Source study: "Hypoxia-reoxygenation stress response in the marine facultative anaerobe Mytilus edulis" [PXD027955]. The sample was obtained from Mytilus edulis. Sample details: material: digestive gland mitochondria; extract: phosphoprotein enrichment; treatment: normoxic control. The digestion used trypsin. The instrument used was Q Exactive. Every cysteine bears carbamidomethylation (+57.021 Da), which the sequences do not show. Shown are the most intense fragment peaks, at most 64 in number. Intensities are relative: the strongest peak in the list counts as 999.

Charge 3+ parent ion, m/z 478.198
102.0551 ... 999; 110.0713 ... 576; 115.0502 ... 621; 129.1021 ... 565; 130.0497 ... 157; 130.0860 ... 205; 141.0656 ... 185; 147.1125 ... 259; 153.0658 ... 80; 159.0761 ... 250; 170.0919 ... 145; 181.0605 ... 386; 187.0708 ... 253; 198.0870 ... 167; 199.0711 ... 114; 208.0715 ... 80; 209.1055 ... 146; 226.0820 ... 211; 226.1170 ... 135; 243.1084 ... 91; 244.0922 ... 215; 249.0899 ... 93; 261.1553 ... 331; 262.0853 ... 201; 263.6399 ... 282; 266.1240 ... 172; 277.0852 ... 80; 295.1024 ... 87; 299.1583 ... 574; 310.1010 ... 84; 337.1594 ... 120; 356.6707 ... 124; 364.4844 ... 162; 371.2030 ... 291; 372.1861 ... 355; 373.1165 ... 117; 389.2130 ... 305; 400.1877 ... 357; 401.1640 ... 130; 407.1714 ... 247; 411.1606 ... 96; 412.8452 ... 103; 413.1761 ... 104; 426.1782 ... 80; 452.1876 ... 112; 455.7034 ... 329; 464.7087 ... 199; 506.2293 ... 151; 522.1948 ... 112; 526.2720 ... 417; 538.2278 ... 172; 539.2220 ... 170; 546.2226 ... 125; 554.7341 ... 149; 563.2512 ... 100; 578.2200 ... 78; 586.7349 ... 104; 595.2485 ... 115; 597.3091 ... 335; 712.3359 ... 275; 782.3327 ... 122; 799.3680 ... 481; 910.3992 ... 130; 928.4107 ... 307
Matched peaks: imm. E = 102.0551, b2 = 115.0502, imm. H = 110.0713, y5++ = 299.1583, y1-H2O = 129.1021, y7 = 799.3680, y4 = 526.2720, y7++ = 400.1877, y3-NH3 = 372.1861, y5 = 597.3091, y2 = 261.1553, y8-H2O++ = 455.7034, y8 = 928.4107, y3 = 389.2130, y3-H2O = 371.2030, y4++ = 263.6399, y6 = 712.3359, y1 = 147.1125, int. GE = 187.0708, int. GE-CO = 159.0761, b3 = 244.0922, b3-H2O = 226.0820, y1-NH3 = 130.0860, int. NM[Oxidation] = 262.0853, y8++ = 464.7087, int. HQ = 266.1240, y9++ = 538.2278, y9-CH4SO++ = 506.2293, y8-H2O = 910.3992, y6++ = 356.6707, int. AHQ = 337.1594, y10++ = 595.2485, int. DAHQ = 452.1876, y10-NH3++ = 586.7349, y10-CH4SO++ = 563.2512, int. SDAH = 411.1606, int. M[Oxidation]E-CO = 249.0899, int. QN = 243.1084, int. M[Oxidation]E = 277.0852
Leading candidate: GGENM[Oxidation]ESDAHQNK
Conf.: 0.99
Modified residues: oxidation on M5
Chemical formula: C54H85N19O25S
Theoretical neutral mass: 1431.5685 Da
Bonds covered: 11 of 12
Taxon: Mytilus edulis
Neutral mass: 1431.572 Da
Order not fixed by the main ion series: none